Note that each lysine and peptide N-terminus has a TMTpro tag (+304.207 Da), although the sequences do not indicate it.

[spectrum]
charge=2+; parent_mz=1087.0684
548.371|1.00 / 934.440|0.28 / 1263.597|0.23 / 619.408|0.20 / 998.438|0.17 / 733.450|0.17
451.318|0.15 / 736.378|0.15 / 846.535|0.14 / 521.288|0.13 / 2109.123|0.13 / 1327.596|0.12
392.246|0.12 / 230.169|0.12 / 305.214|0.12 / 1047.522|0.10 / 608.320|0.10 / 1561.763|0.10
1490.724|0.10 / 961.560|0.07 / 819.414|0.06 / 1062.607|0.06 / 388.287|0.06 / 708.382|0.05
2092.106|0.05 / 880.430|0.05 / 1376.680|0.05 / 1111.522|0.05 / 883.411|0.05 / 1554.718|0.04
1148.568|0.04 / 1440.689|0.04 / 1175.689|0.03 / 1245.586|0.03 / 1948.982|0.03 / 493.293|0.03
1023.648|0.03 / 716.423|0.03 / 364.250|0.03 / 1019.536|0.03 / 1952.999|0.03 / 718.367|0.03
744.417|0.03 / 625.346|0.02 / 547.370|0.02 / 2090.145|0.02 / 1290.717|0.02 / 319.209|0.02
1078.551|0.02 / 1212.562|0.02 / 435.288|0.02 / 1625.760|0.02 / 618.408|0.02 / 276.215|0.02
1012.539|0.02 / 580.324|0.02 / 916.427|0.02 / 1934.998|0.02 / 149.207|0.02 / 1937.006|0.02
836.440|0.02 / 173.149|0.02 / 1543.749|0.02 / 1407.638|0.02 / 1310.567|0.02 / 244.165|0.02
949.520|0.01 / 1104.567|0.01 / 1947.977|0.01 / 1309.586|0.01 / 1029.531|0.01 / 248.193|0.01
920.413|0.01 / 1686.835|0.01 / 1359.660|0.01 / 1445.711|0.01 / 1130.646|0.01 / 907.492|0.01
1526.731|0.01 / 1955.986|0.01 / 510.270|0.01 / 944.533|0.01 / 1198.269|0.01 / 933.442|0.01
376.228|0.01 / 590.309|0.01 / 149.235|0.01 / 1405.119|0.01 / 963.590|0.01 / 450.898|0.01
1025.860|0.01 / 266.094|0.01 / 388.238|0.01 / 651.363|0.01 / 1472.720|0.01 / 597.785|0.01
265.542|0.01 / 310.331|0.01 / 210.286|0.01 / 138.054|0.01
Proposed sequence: SESQM(+15.99)DITDINAPK
Est. probability: 0.99
Modifications: oxidation on M5
Chemical formula: C79[13C]14H155N19[15N]4O33S
Theoretical neutral mass: 2172.1229 Da
Error: -0.3 ppm
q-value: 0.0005
From protein: Neprilysin (Mme, Q61391)
Position in protein: 4-17
Species: Mus musculus
Neutral mass: 2172.122 Da
Stretches of unproven order: none
Interpreted peaks: 451.318 (y1) | 548.371 (y2) | 619.408 (y3) | 733.450 (y4) | 846.535 (y5) | 961.560 (y6) | 1062.607 (y7) | 1175.689 (y8) | 1290.717 (y9) | 392.246 (b1) | 521.288 (b2) | 608.320 (b3) | 736.378 (b4) | 883.411 (b5) | 998.438 (b6) | 1111.522 (b7) | 1212.562 (b8) | 1327.596 (b9) | 1440.689 (b10) | 1554.718 (b11) | 1625.760 (b12) | 716.423 (y4-NH3) | 944.533 (y6-NH3) | 590.309 (b3-H2O) | 718.367 (b4-H2O) | 819.414 (b5-CH4SO) | 934.440 (b6-CH4SO) | 1047.522 (b7-CH4SO) | 1148.568 (b8-CH4SO) | 1263.597 (b9-CH4SO) | 1309.586 (b9-H2O) | 1310.567 (b9-NH3) | 1376.680 (b10-CH4SO) | 1490.724 (b11-CH4SO) | 1561.763 (b12-CH4SO) | 364.250 (a1) | 493.293 (a2) | 580.324 (a3) | 708.382 (a4) | 1526.731 (a11) | 1078.551 (p-NH3++) | 305.214 (cleaved tag)

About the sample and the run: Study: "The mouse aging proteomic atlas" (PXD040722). This sample is of Mus musculus origin. The sample: strain: C57BL/6J; genotype: wild type; mixed in run: ages 6, 15, 24 and 30 months. Protease: trypsin. Instrument for these spectra: Orbitrap Fusion Lumos.